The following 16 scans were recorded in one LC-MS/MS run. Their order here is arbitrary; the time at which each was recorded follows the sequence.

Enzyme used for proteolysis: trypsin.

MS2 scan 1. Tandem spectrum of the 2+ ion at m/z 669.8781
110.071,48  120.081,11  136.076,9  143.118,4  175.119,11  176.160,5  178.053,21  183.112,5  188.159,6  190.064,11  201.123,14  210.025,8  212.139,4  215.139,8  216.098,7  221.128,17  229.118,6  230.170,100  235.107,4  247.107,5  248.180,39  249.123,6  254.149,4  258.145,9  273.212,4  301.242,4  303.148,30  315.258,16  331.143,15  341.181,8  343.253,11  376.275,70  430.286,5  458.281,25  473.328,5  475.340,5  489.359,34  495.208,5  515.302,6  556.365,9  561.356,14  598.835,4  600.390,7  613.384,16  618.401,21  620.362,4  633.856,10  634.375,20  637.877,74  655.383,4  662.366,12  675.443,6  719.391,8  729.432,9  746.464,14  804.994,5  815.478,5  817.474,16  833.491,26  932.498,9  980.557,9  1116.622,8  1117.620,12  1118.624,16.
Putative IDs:
1. (+229.16)-IDGFGPM(+15.99)K(+229.16) (confidence 98%)
Identified fragments:
120.081	imm. F
230.170	intact tag
315.258	a1+
343.253	b1+
376.275	y1+
430.286	a2+
458.281	b2+
515.302	b3+
556.365	y3-CH4SO+
613.384	y4-CH4SO+
620.362	y3+
634.375	a4+
637.877	precursor-CH4SO++
662.366	b4+
719.391	b5+
817.474	y6-CH4SO+
932.498	y7-CH4SO+
Retention time: 47.2 min

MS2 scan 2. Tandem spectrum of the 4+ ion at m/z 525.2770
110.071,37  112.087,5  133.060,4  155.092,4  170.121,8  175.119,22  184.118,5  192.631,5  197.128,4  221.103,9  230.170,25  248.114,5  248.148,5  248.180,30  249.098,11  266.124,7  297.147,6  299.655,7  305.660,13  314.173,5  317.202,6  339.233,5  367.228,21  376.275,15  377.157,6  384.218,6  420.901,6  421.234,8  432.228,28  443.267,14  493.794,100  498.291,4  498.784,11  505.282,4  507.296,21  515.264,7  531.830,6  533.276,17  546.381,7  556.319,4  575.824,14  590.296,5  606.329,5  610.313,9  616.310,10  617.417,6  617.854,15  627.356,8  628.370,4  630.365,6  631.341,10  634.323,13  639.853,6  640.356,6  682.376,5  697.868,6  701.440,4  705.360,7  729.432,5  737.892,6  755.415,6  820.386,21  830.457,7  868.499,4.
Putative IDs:
1. (+229.16)-SDTTADQHQLQALRER (confidence 99%)
Identified fragments:
110.071	imm. H
112.087	imm. R-NH3
175.119	y1+
230.170	intact tag
317.202	b1+
384.218	y9+++
432.228	b2+
443.267	y7++
498.291	y8-H2O++
498.784	y8-NH3++
505.282	a3+
507.296	y8++
515.264	b3-H2O+
533.276	b3+
556.319	y4-NH3+
575.824	y9++
606.329	a4+
616.310	b4-H2O+
627.356	y5-NH3+
631.341	y10-NH3++
634.323	b4+
639.853	y10++
640.356	y10++ iso1
705.360	b5+
755.415	y6-NH3+
820.386	b6+
868.499	y7-NH3+
Retention time: 31.8 min

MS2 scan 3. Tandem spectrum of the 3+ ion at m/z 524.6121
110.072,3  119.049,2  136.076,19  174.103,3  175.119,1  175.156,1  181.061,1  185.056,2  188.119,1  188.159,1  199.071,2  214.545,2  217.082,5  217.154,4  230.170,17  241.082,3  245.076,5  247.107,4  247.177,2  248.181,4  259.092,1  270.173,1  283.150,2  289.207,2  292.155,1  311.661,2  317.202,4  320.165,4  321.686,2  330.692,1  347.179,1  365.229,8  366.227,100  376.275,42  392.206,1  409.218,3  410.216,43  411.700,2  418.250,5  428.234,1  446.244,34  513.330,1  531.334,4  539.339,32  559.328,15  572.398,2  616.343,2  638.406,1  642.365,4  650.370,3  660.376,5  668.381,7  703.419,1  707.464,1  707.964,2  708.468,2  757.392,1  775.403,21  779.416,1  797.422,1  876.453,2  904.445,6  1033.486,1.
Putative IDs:
1. (+229.16)-SEITDEEYK(+229.16) (confidence 99%)
Identified fragments:
136.076	imm. Y
199.071	internal-TD-H2O
217.082	internal-TD
230.170	intact tag
241.082	internal-EE-H2O
245.076	internal-DE
259.092	internal-EE
270.173	y2++
289.207	a1+
317.202	b1+
376.275	y1+
418.250	a2+
428.234	b2-H2O+
446.244	b2+
531.334	a3+
539.339	y2+
559.328	b3+
642.365	b4-H2O+
650.370	y3-H2O+
660.376	b4+
668.381	y3+
757.392	b5-H2O+
775.403	b5+
779.416	y4-H2O+
797.422	y4+
876.453	a6+
904.445	b6+
1033.486	b7+
Retention time: 39.2 min

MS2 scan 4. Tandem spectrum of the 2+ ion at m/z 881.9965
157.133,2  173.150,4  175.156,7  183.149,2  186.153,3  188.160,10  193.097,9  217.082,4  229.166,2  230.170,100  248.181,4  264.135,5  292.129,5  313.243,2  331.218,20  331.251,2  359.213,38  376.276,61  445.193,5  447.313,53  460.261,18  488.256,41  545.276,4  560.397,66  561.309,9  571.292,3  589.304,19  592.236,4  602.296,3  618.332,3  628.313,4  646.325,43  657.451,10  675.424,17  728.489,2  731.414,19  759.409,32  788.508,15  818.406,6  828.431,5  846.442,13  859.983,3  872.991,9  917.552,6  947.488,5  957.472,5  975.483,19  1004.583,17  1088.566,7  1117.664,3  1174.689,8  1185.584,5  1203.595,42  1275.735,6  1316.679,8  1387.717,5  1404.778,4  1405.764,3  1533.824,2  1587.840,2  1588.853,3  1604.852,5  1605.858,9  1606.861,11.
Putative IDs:
1. (+229.16)-EETGISELDIAK(+229.16) (confidence 99%)
Identified fragments:
217.082	internal-SE
230.170	intact tag
331.218	a1+
359.213	b1+
376.276	y1+
445.193	internal-SELD
447.313	y2+
460.261	a2+
488.256	b2+
560.397	y3+
561.309	a3+
571.292	b3-H2O+
589.304	b3+
618.332	a4+
628.313	b4-H2O+
646.325	b4+
675.424	y4+
731.414	a5+
759.409	b5+
788.508	y5+
828.431	b6-H2O+
846.442	b6+
872.991	precursor-H2O++
917.552	y6+
947.488	a7+
957.472	b7-H2O+
975.483	b7+
1004.583	y7+
1088.566	b8+
1117.664	y8+
1174.689	y9+
1185.584	b9-H2O+
1203.595	b9+
1275.735	y10+
1316.679	b10+
1387.717	b11+
1404.778	y11+
Retention time: 52.0 min

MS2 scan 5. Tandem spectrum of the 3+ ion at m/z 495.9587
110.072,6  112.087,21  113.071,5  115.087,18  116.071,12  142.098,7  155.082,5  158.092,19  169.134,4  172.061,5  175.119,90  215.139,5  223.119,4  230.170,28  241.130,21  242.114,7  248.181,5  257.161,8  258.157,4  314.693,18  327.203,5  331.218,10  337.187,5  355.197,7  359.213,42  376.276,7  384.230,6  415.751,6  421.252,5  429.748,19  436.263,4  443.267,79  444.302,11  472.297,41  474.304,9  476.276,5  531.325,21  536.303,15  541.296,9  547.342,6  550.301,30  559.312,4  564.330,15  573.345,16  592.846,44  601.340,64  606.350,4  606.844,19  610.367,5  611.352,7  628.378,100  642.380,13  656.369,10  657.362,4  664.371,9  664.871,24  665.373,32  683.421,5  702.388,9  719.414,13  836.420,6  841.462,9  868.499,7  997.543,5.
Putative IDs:
1. (+229.16)-EIETRPGSIVR (confidence 99%)
Identified fragments:
112.087	imm. R-NH3
155.082	internal-PG
158.092	y1-NH3+
175.119	y1+
230.170	intact tag
242.114	internal-PGS
257.161	y2-NH3+
258.157	internal-TR
314.693	y6++
331.218	a1+
355.197	internal-PGSI
359.213	b1+
384.230	y7-NH3++
429.748	b5++
443.267	y8++
444.302	a2+
472.297	b2+
474.304	y4+
531.325	y5+
541.296	b8-H2O++
550.301	b8++
564.330	y10++
573.345	a3+
601.340	b3+
606.844	b9++
610.367	y6-H2O+
611.352	y6-NH3+
628.378	y6+
702.388	b4+
841.462	b5-NH3+
868.499	y8-NH3+
997.543	y9-NH3+
Retention time: 34.0 min

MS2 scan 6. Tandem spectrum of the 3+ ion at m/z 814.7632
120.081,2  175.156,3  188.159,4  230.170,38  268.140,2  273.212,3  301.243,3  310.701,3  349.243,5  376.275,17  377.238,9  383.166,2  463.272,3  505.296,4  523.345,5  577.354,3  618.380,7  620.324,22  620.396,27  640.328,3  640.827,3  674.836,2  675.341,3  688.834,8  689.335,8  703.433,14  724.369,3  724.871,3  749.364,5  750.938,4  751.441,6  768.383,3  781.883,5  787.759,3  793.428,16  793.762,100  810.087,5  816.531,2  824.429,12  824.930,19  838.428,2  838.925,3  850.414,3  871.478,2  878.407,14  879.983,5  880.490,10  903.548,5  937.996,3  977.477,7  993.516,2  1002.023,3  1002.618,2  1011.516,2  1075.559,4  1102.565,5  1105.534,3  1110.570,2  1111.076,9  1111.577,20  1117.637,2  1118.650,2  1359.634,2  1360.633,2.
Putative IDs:
1. (+229.16)-FQDEEVQRDVSIM(+15.99)PFK(+229.16) (confidence 99%)
Identified fragments:
120.081	imm. F
230.170	intact tag
310.701	y3++
349.243	a1+
376.275	y1+
377.238	b1+
505.296	b2+
523.345	y2+
620.324	b3+
620.396	y3+
688.834	b9++
689.335	b9++ iso1
703.433	y4-CH4SO+
749.364	b4+
781.883	b11++
793.428	precursor-CH4SO+++
838.428	b12++
838.925	b12++ iso1
850.414	a5+
878.407	b5+
903.548	y6-CH4SO+
977.477	b6+
1002.618	y7-CH4SO+
1105.534	b7+
1117.637	y8-CH4SO+
1118.650	y8-CH4SO+ iso1
1359.634	b9-NH3+
1360.633	b9-NH3+ iso1
Retention time: 52.4 min

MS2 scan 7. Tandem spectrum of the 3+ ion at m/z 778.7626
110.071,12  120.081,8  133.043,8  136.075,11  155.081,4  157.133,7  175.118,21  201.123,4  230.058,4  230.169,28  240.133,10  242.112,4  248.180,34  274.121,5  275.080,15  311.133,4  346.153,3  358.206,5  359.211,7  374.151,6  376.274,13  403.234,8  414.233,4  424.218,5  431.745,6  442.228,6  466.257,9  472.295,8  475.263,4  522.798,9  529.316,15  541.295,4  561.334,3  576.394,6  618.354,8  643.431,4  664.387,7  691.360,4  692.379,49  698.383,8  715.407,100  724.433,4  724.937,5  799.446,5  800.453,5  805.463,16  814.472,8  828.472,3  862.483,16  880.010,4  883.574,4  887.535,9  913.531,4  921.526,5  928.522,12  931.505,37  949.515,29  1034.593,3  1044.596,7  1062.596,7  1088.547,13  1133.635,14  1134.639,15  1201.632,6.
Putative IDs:
1. (+229.16)-ELGYLGSLAIC(+57.02)NVPGSSLVR (confidence 99%)
Identified fragments:
133.043	imm. C(cam)
136.075	imm. Y
155.081	internal-PG
175.118	y1+
201.123	internal-SL
230.169	intact tag
242.112	internal-PGS
274.121	internal-IC(+57.02)
275.080	internal-C(+57.02)N
358.206	y7++
359.211	b1+
374.151	internal-C(+57.02)NV
442.228	internal-PGSSL
472.295	b2+
529.316	b3+
541.295	internal-PGSSLV
561.334	y5+
618.354	y6+
664.387	a4+
692.379	b4+
698.383	y7-NH3+
715.407	y7+
805.463	b5+
814.472	y8+
862.483	b6+
921.526	a7+
928.522	y9+
931.505	b7-H2O+
949.515	b7+
1044.596	b8-H2O+
1062.596	b8+
1088.547	y10+
1133.635	b9+
1134.639	b9+ iso1
1201.632	y11+
Retention time: 67.7 min

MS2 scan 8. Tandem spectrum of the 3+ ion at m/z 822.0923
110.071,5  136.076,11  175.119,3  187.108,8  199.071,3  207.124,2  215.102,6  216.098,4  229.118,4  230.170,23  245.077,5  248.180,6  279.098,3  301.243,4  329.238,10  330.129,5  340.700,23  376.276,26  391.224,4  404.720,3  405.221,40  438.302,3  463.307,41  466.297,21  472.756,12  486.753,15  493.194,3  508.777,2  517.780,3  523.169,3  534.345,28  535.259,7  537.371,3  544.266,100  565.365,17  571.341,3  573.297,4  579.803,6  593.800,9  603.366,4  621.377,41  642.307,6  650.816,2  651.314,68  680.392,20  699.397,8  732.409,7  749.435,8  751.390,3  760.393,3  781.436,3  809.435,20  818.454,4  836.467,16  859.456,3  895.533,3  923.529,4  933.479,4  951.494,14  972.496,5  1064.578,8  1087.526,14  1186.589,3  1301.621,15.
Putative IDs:
1. (+229.16)-VHVDEYDVDVIDSQSASK(+229.16) (confidence 99%)
Identified fragments:
110.071	imm. H
136.076	imm. Y
187.108	internal-VD-CO
215.102	internal-VD
216.098	internal-SQ
229.118	internal-ID
230.170	intact tag
245.077	internal-DE
279.098	internal-YD
301.243	a1+
329.238	b1+
330.129	internal-DVD
340.700	b4++
376.276	y1+
405.221	b5++
438.302	a2+
463.307	y2+
466.297	b2+
486.753	b6++
493.194	internal-YDVD
523.169	internal-DEYD
534.345	y3+
535.259	b7-H2O++
537.371	a3+
544.266	b7++
565.365	b3+
593.800	b8++
603.366	y4-H2O+
621.377	y4+
642.307	b9-H2O++
651.314	b9++
680.392	b4+
732.409	y5-NH3+
749.435	y5+
781.436	a5+
809.435	b5+
818.454	y6-H2O+
836.467	y6+
933.479	y7-H2O+
951.494	y7+
972.496	b6+
1064.578	y8+
1087.526	b7+
1186.589	b8+
1301.621	b9+
Retention time: 51.1 min

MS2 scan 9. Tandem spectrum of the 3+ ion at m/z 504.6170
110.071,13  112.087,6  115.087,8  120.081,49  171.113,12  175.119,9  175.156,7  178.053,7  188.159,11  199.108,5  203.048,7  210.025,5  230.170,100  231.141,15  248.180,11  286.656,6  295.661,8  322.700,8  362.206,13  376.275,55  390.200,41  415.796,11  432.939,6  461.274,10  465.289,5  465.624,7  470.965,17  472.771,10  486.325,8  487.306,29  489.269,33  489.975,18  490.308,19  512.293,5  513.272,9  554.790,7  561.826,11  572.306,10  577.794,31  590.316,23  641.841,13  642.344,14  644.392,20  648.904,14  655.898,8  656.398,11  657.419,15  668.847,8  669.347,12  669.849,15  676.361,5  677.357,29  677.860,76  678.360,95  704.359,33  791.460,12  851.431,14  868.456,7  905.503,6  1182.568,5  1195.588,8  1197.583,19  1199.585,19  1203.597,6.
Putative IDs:
1. (+229.16)-C(+57.02)VTNFREK(+229.16) (confidence 99%)
Identified fragments:
112.087	imm. R-NH3
120.081	imm. F
230.170	intact tag
322.700	y3-NH3++
362.206	a1+
376.275	y1+
390.200	b1+
461.274	a2+
487.306	y2-H2O+
489.269	b2+
512.293	y6++
561.826	y7++
572.306	b3-H2O+
590.316	b3+
644.392	y3-NH3+
676.361	a4+
704.359	b4+
791.460	y4-NH3+
851.431	b5+
905.503	y5-NH3+
Retention time: 34.4 min

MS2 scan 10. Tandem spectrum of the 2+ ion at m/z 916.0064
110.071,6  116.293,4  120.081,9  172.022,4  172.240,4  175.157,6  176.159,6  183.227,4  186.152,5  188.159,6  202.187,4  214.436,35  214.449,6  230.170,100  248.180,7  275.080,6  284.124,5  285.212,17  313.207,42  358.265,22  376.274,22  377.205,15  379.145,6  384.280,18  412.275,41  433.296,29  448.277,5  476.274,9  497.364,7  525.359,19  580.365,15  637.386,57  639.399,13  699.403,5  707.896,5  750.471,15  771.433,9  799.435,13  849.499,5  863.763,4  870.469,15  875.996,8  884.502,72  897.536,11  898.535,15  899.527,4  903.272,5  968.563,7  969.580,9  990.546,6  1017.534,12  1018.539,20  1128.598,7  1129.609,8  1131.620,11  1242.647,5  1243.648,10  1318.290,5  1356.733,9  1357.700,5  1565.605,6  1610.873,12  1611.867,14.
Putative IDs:
1. (+229.16)-M(+15.99)VINC(+57.02)AFIGFGK(+229.16) (confidence 99%)
Identified fragments:
120.081	imm. F
230.170	intact tag
358.265	y1-H2O+
376.274	y1+
377.205	b1+
379.145	internal-C(+57.02)AF
412.275	b2-CH4SO+
433.296	y2+
448.277	a2+
476.274	b2+
525.359	b3-CH4SO+
580.365	y3+
637.386	y4+
639.399	b4-CH4SO+
750.471	y5+
799.435	b5-CH4SO+
870.469	b6-CH4SO+
897.536	y6+
1017.534	b7-CH4SO+
1128.598	y8+
1129.609	y8+ iso1
1242.647	y9+
Retention time: 60.9 min

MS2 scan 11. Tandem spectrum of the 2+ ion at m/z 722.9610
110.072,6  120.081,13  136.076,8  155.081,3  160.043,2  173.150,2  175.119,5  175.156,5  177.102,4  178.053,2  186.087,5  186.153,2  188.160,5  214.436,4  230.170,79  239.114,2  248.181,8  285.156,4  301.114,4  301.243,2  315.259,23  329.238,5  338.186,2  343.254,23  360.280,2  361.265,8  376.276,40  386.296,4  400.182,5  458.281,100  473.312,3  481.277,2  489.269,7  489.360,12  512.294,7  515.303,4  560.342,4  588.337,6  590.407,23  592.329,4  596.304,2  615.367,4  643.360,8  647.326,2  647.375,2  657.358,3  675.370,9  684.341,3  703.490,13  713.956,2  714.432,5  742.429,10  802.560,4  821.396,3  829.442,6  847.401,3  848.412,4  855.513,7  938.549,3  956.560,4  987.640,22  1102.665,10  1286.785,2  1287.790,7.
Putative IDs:
1. (+229.16)-IDGQVITIK(+229.16) (confidence 99%)
Identified fragments:
186.087	internal-GQ
230.170	intact tag
285.156	internal-GQV
301.114	internal-DGQ
315.259	a1+
343.254	b1+
376.276	y1+
400.182	internal-DGQV
458.281	b2+
489.360	y2+
515.303	b3+
590.407	y3+
615.367	a4+
643.360	b4+
703.490	y4+
713.956	precursor-H2O++
714.432	a5+
742.429	b5+
802.560	y5+
855.513	b6+
938.549	b7-H2O+
956.560	b7+
987.640	y7+
1102.665	y8+
Probable second peptide in the scan: (+229.16)-VC(+57.02)VSPGIGFGDYGDTHVR/3 at m/z 722.36, with y1+ 175.119, b2+ 489.269, y4+ 512.294, b3+ 588.337, b4+ 675.370, y6+ 684.341, b6+ 829.442, y7+ 847.401
Retention time: 51.5 min

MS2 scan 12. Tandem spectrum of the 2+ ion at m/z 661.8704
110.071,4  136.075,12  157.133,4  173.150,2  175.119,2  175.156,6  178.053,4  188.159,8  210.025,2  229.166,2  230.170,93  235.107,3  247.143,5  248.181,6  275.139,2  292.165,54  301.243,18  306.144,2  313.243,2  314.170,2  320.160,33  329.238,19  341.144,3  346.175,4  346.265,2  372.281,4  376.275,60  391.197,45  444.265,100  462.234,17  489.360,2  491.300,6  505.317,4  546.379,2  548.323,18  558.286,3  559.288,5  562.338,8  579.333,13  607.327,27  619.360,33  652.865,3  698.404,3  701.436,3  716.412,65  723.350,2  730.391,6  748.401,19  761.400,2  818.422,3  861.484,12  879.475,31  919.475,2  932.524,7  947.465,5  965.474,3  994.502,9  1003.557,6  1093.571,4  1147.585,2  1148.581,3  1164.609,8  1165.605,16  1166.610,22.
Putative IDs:
1. (+229.16)-VDYPGGEK(+229.16) (confidence 99%)
Identified fragments:
136.075	imm. Y
230.170	intact tag
301.243	a1+
329.238	b1+
341.144	internal-PGGE
376.275	y1+
444.265	b2+
505.317	y2+
562.338	y3+
579.333	a3+
607.327	b3+
619.360	y4+
652.865	precursor-H2O++
698.404	y5-H2O+
716.412	y5+
761.400	b5+
818.422	b6+
879.475	y6+
919.475	a7+
947.465	b7+
994.502	y7+
Retention time: 37.7 min

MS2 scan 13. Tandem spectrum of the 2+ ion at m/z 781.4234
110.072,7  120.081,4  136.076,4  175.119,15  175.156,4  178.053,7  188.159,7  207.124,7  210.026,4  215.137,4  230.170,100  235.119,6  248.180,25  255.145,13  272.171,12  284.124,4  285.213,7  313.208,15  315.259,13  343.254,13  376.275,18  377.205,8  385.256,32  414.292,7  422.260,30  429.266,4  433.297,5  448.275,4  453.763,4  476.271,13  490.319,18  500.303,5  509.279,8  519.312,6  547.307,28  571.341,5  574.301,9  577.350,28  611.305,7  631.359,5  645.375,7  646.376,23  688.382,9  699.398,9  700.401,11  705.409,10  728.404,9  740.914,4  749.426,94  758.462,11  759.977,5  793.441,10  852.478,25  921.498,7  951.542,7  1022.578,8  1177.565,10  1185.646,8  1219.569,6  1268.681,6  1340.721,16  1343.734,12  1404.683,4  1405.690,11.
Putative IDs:
1. (+229.16)-M(+15.99)YAVFQSGGK(+229.16) (confidence 99%)
Identified fragments:
120.081	imm. F
136.076	imm. Y
230.170	intact tag
376.275	y1+
377.205	b1+
433.297	y2+
476.271	b2-CH4SO+
490.319	y3+
547.307	b3-CH4SO+
577.350	y4+
611.305	b3+
646.376	b4-CH4SO+
688.382	y5-NH3+
705.409	y5+
749.426	precursor-CH4SO++
793.441	b5-CH4SO+
852.478	y6+
921.498	b6-CH4SO+
951.542	y7+
1022.578	y8+
1185.646	y9+
Probable second peptide in the scan: (+229.16)-IASSGLC(+57.02)GSDLPR/2 at m/z 781.41, with y1+ 175.119, y2+ 272.171, y3+ 385.256, b2+ 414.292, b5+ 645.375, b6+ 758.462, b10+ 1177.565, y12+ 1219.569
Retention time: 45.1 min

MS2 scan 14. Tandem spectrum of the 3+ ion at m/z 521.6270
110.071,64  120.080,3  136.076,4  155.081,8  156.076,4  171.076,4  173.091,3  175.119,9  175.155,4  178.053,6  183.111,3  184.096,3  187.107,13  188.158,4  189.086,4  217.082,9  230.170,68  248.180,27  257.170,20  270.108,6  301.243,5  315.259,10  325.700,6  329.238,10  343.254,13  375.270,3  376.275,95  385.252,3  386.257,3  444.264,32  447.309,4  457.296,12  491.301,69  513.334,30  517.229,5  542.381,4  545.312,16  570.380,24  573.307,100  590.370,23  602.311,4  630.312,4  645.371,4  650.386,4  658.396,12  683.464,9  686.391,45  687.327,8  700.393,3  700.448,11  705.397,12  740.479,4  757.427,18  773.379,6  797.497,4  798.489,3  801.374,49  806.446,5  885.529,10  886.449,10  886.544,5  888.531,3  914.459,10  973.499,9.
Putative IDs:
1. (+229.16)-VDEIATDVDK(+229.16) (confidence 99%)
Identified fragments:
155.081	internal-AT-H2O
173.091	internal-AT
189.086	internal-TD-CO
217.082	internal-TD
230.170	intact tag
301.243	a1+
329.238	b1+
376.275	y1+
444.264	b2+
491.301	y2+
545.312	a3+
573.307	b3+
590.370	y3+
658.396	a4+
686.391	b4+
705.397	y4+
757.427	b5+
806.446	y5+
973.499	b7+
Retention time: 47.3 min

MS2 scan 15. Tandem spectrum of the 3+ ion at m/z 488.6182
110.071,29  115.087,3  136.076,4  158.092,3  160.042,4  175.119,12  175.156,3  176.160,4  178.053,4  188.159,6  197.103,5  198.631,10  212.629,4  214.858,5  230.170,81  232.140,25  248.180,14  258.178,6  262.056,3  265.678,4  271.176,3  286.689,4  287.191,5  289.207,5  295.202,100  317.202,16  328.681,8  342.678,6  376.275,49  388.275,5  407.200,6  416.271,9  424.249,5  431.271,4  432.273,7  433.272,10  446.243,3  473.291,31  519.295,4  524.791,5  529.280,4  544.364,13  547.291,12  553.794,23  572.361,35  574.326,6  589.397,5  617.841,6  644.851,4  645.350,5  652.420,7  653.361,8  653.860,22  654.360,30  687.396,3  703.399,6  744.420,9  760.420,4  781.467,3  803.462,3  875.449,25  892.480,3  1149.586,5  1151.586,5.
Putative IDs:
1. (+229.16)-SVGVMGDGRK(+229.16) (confidence 99%)
Identified fragments:
230.170	intact tag
258.178	y2-NH3++
286.689	y3-NH3++
289.207	a1+
295.202	y3++
317.202	b1+
376.275	y1+
388.275	a2+
416.271	b2+
473.291	b3+
524.791	y8++
544.364	a4+
572.361	b4+
574.326	y9++
589.397	y3+
687.396	y4-NH3+
703.399	b5+
744.420	y5-NH3+
760.420	b6+
875.449	b7+
892.480	y6+
Retention time: 33.1 min

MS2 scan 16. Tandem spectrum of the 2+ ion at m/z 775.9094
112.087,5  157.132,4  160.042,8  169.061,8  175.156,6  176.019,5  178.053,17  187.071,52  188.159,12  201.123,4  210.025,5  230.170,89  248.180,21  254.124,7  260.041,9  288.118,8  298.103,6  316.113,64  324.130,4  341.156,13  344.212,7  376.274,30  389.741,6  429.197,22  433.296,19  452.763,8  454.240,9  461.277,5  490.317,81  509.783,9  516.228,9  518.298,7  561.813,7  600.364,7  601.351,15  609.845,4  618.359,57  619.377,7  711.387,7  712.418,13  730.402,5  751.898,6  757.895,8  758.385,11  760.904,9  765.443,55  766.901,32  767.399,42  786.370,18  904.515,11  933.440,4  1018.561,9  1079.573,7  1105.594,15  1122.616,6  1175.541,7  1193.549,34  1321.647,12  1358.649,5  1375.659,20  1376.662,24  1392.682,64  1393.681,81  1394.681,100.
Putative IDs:
1. (+42.01)-SGELSNRFQGGK(+229.16) (confidence 99%)
Identified fragments:
112.087	imm. R-NH3
169.061	b2-H2O+
187.071	b2+
201.123	internal-LS
230.170	intact tag
288.118	a3+
298.103	b3-H2O+
316.113	b3+
376.274	y1+
429.197	b4+
433.296	y2+
452.763	y6-NH3++
461.277	y6++
490.317	y3+
509.783	y7-NH3++
516.228	b5+
518.298	y7++
561.813	y8++
600.364	y4-H2O+
601.351	y4-NH3+
609.845	y9-NH3++
618.359	y9++
711.387	y11++
765.443	y5+
766.901	precursor-H2O++
767.399	precursor-NH3++
786.370	b7+
904.515	y6-NH3+
933.440	b8+
1018.561	y7-NH3+
1105.594	y8-NH3+
1122.616	y8+
1175.541	b11+
Retention time: 38.6 min